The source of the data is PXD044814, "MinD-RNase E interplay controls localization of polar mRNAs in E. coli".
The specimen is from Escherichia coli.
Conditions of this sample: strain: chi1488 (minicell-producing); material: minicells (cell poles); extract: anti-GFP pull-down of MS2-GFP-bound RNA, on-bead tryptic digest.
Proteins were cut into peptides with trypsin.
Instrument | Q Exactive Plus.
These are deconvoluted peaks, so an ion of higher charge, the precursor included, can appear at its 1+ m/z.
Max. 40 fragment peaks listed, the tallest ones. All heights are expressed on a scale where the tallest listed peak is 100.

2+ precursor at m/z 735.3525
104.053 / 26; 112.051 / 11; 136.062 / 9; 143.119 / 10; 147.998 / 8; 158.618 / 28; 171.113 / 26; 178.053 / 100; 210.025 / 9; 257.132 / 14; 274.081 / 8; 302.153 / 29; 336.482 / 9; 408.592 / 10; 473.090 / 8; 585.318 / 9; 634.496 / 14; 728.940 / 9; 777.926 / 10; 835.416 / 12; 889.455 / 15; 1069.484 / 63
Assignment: VAMVSM[Oxidation]TGSVSAGEK, 0.90
Mods: oxidation on M6
Chemical formula: C59H104N16O23S2
Precursor error: +0.2 ppm
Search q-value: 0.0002
Species: Escherichia coli
Precursor neutral mass: 1468.690 Da
Order taken from the database: V1-A2, S5-M6, T7-K15
Fragment annotation: 104.053 = immonium M, 143.119 = a2+, 171.113 = b2+, 302.153 = b3+, 835.416 = y9+, 1069.484 = y11+